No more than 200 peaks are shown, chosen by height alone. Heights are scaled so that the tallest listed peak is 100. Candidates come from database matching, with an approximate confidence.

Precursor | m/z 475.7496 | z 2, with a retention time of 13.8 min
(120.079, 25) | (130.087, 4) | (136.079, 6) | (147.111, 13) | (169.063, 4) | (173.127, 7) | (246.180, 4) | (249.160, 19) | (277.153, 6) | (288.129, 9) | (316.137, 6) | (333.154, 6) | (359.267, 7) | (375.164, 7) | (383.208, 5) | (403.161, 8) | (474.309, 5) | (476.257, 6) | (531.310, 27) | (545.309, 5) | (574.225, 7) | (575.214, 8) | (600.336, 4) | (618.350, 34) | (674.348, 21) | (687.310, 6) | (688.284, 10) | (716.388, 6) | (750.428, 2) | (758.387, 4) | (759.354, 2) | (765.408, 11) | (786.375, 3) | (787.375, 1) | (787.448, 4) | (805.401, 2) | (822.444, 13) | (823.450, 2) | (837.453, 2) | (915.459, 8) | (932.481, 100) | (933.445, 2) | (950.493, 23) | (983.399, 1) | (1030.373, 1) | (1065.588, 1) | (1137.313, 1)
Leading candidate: QGFSGDIVK
Reliability: very high
Elemental formula: C42H67N11O14 | Precursor error: -2.4 ppm | Backbone bonds with an ion: 7 of 8 | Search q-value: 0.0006 | Stretches of unproven order: G5-D6
Ion assignments: y6+ 618.350, y5+ 531.310, Imm-F 120.079, precursor+ 950.493, y8+ 822.444, y1+ 147.111, y7+ 765.408, b7-NH3+ 688.284, b4-NH3+ 403.161, b6-NH3+ 575.214, y3+ 359.267, b6-H2O+ 574.225, b3+ 333.154, b7-H2O+ 687.310, y7++ 383.208, y1-NH3+ 130.087, b2-NH3+ 169.063, y2+ 246.180, y6-H2O+ 600.336, b8-H2O+ 786.375, y8-NH3+ 805.401, y8+ isotope 823.450, b8-H2O+ isotope 787.375

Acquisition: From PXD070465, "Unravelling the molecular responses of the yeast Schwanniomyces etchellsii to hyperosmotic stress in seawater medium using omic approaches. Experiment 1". The sample: organism: Schwanniomyces etchellsii; strain: CECT 11406; material: yeast cells. Digested with trypsin. Acquisition instrument: TripleTOF 6600+.